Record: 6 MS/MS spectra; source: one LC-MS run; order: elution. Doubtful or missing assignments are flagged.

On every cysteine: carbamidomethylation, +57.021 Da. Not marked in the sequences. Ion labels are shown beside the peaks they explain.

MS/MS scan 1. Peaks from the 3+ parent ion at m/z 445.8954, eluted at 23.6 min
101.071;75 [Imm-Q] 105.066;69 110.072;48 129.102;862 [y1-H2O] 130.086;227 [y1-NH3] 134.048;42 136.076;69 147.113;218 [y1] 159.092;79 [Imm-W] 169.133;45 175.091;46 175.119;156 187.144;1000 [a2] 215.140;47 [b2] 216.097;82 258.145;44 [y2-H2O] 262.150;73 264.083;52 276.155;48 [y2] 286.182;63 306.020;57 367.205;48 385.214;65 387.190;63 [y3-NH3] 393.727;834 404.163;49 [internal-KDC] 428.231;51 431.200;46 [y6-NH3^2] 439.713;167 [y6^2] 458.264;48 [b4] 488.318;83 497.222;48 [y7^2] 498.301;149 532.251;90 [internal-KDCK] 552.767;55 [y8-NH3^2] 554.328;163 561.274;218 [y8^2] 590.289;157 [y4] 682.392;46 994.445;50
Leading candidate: TIKDCKWQEK
Conf.: 99%
Formula: C58H94N16O18S; Mass error: -0.7 ppm; Explained intensity: 61%; Source protein: Protein LSM12 (LSM12, Q3MHD2); Species: Homo sapiens

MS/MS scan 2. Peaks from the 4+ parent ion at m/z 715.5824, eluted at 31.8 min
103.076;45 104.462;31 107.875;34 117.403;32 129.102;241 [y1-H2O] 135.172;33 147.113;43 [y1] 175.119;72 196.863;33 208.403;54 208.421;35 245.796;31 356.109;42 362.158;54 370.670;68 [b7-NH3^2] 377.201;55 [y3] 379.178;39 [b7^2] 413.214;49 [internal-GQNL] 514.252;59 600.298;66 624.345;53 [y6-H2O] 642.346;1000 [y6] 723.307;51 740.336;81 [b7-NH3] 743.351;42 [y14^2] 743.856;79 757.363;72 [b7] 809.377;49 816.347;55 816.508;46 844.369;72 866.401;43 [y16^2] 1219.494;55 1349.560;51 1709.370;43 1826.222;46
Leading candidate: QKNSGQNLEEDMGQSEQKADPPATEK
Conf.: 60%

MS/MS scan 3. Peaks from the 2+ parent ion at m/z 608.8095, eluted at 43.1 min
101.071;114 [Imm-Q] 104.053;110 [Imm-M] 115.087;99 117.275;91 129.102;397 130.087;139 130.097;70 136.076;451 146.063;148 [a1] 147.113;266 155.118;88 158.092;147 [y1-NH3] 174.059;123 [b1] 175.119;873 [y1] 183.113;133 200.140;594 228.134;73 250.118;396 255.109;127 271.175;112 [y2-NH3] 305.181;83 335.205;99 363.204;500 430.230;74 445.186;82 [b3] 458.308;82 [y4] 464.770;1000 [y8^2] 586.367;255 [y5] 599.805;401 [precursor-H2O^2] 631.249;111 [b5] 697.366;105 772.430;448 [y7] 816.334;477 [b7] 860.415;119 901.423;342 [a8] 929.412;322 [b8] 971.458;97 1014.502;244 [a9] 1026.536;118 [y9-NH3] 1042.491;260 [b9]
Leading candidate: (+42.01)-MDRGEQGLLR
Conf.: 99%
Formula: C49H85N17O17S; Mass error: +1.2 ppm; Explained intensity: 59%

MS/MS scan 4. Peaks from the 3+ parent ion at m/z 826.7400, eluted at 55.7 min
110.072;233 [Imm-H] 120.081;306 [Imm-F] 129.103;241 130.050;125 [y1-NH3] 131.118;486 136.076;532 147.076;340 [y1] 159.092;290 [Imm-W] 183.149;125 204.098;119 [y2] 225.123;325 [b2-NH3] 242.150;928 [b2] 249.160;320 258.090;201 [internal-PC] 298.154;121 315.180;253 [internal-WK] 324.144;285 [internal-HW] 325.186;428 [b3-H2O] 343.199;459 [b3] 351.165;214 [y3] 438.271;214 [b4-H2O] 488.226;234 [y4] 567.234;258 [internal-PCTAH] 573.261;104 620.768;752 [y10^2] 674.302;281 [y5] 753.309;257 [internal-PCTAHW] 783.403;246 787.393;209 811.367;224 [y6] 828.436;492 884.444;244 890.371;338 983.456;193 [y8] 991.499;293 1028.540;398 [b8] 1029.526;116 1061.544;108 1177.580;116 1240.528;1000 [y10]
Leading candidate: LQTIWKEEPIPCTAHWHFGQ
Conf.: 99%
Formula: C115H164N30O30S; Mass error: +1.3 ppm; Explained intensity: 67%; Source protein: Ribosyldihydronicotinamide dehydrogenase [quinone] (NQO2, P16083); Species: Homo sapiens

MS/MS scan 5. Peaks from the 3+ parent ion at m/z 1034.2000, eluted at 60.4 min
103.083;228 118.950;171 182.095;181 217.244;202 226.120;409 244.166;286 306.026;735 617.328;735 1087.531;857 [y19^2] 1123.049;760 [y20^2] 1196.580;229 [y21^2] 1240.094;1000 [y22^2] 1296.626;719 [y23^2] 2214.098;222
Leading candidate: VLAPQISFAPEIASEEERKGMVAAWSQR
Conf.: 60%

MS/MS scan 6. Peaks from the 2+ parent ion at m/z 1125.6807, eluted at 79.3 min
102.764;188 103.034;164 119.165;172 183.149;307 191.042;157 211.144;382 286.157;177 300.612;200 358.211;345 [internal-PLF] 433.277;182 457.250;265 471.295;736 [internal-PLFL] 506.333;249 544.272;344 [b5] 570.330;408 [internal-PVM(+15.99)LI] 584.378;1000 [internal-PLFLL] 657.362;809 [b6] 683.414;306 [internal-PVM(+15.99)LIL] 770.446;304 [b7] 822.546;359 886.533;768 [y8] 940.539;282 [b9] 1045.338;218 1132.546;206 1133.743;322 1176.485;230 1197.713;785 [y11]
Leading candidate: ADPLFLLIGLPTIPVM(+15.99)LILGK
Conf.: 90%
Formula: C109H184N22O26S; Mass error: -0.2 ppm; Explained intensity: 62%; Source protein: E3 ubiquitin-protein ligase MARCHF5 (MARCHF5, Q9NX47); Species: Homo sapiens

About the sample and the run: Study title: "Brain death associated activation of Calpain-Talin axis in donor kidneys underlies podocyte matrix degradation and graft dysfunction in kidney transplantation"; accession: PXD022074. Derived from Homo sapiens. Recorded for this sample: run type: fraction series; material: kidney cortex biopsy, pooled; fraction: gel slice 19. The enzyme used for digestion was trypsin. The mass spectrometer was Q Exactive HF.